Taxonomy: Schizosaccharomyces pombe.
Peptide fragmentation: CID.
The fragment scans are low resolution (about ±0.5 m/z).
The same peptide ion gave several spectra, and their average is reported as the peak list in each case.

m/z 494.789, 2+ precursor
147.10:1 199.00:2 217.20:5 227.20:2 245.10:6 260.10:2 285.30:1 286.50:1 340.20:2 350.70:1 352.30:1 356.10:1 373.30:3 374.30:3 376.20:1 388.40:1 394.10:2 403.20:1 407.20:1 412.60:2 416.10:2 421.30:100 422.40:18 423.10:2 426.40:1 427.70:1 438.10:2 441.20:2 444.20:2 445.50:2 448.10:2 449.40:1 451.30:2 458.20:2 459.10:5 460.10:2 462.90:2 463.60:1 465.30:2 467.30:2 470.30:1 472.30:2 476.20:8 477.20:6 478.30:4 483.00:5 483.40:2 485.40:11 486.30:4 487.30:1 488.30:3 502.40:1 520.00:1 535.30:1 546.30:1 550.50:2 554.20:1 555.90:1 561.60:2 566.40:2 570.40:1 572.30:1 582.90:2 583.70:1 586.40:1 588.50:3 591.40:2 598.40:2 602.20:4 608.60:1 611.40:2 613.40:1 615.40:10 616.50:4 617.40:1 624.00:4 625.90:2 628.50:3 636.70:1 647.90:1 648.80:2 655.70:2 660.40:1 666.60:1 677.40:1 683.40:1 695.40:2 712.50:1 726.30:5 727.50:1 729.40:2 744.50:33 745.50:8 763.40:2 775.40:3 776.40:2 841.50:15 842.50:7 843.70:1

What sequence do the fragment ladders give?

The precursor sits at m/z 494.789 with charge 2+, so the neutral mass is 987.563 Da.

The y ions, taken from the C-terminus, build up from water plus a proton (19.018):
y(n) 373.30: +354.28 = a gap, not read here
y(n) 615.40: +242.10 = a gap (could be E + L/I, or K/Q + N, in either order)
y(n) 744.50: +129.10 = E
y(n) 841.50: +97.00 = P
Whole peptide (MH+) minus the last y ion: 147.07 = F

Reading the b ions from the N-terminus, with a proton (1.007) as the start:
b2 245.10: +244.09 = a gap (could be D + E, or F + P, or L/I + M, or M(+15.99) + P, in either order)
b(n) 729.40: +484.30 = a gap, not read here
b(n) 842.50: +113.10 = L/I
Gap from the last b ion to MH+ - H2O: 128.06 = K/Q

b 729.40 plus y 373.30 differs from the neutral mass plus two protons by 113.12 = L/I

Putting the steps together: FPE<242.10>LL(K/Q). This is not a full sequence. Mass does not tell L from I, so L stands for either.

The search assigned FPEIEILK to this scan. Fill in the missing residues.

242.10 Da is IE, whose residues add up to 242.127.
The peptide's calculated mass is 987.564 Da.

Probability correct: 99%
Interpreted peaks:
* 217.20 = a2
* 227.20 = b2-H2O
* 245.10 = b2
* 373.30 = y3
* 421.30 = y7++
* 485.40 = y4-NH3
* 486.30 = y4-NH3 13C
* 615.40 = y5
* 616.50 = y5 13C
* 729.40 = b6
* 744.50 = y6
* 745.50 = y6 13C
* 841.50 = y7
* 842.50 = b7